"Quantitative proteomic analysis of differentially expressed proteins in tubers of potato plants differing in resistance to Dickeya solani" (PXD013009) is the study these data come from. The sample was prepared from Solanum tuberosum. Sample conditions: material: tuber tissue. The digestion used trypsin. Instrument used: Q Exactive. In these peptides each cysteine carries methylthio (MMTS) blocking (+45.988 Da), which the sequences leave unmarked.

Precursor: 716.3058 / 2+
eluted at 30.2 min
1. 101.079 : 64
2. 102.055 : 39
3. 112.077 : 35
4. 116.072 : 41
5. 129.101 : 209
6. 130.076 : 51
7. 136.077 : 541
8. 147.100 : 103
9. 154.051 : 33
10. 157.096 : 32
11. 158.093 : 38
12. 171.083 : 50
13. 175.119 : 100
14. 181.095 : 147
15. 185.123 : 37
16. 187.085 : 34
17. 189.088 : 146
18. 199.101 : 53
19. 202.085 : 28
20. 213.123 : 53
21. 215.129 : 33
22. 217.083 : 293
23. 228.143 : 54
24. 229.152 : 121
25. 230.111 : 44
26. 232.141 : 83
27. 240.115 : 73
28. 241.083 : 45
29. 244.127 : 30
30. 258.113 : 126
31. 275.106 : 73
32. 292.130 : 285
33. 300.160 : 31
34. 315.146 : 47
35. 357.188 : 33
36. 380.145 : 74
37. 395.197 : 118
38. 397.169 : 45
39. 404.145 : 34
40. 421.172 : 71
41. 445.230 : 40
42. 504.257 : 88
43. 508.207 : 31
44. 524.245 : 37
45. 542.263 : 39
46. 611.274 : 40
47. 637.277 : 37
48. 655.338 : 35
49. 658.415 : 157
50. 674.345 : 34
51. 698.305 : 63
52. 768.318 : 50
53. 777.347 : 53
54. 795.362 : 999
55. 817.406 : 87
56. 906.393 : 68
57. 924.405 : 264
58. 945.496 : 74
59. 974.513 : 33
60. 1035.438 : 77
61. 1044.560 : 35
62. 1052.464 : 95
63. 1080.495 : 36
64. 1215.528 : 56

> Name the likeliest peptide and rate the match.
SEYQEPSSEYGR (99%)

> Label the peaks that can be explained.
y7 at 795.362 | imm(Y) at 136.077 | b2 at 217.083 | internal YQ at 292.130 | y8 at 924.405 | a2 at 189.088 | y3 at 395.197 | y1 at 175.119 | y9 at 1052.464 | y2 at 232.141 | y9-NH3 at 1035.438 | b3 at 380.145 | internal EYQ at 421.172 | y8-H2O at 906.393 | y6 at 698.305 | y10 at 1215.528 | y7-H2O at 777.347 | y5 at 611.274 | imm(E) at 102.055 | y1-NH3 at 158.093 | y4 at 524.245 | b4 at 508.207

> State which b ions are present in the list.
b2, b3 and b4.

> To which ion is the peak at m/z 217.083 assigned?
The m/z 217.083 peak is b2, meaning the first 2 residues (SE), charge 1+.

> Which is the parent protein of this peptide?
Pro-resilin (KY290_008939, A0ABQ7WA10), residues 198 to 209 (other genes whose proteins hold it: 1).